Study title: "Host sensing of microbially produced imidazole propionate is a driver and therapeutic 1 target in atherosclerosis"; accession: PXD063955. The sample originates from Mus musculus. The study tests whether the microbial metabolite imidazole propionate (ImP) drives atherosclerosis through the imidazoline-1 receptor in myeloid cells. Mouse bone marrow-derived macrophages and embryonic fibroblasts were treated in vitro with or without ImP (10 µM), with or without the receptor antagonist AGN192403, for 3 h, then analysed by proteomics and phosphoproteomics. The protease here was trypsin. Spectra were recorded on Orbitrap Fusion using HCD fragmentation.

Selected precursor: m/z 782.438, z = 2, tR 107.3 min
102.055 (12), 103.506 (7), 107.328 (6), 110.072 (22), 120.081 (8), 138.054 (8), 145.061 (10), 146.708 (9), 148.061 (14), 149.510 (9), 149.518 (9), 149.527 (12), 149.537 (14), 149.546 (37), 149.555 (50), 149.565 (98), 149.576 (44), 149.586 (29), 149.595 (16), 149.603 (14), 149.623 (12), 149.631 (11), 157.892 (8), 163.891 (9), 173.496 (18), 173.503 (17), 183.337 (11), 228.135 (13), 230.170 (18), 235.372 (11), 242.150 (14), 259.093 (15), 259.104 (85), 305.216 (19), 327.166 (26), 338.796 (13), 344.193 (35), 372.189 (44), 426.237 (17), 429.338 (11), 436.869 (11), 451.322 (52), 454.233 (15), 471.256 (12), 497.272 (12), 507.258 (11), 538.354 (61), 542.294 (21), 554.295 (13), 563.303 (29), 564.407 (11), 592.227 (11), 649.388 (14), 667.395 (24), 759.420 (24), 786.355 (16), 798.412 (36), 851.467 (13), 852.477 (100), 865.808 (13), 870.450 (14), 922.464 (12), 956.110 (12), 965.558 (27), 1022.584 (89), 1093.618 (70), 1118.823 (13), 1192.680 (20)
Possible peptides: {"SGNIVAGIANESK(tmtpro)": "almost certain, 99%"}
Calculated monoisotopic mass: 1562.8589 Da
Cleavages seen: 10 of 12
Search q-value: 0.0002
Source protein: GMP synthase [glutamine-hydrolyzing] (Gmps, Q3THK7)
Protein positions: 170-182
Observed mass: 1562.861 Da
Order not shown by the fragments: S1-G2, A9-N10
Labelled peaks: 451.32 -> y1 | 538.35 -> y2 | 667.40 -> y3 | 852.48 -> y5 | 965.56 -> y6 | 1022.58 -> y7 | 1093.62 -> y8 | 1192.68 -> y9 | 145.06 -> b2 | 259.10 -> b3 | 372.19 -> b4 | 471.26 -> b5 | 542.29 -> b6 | 649.39 -> y3-H2O | 454.23 -> b5-NH3 | 344.19 -> a4 | 228.14 -> internal NI | 242.15 -> internal AGI | 102.06 -> imm. E | 305.22 -> cleaved tag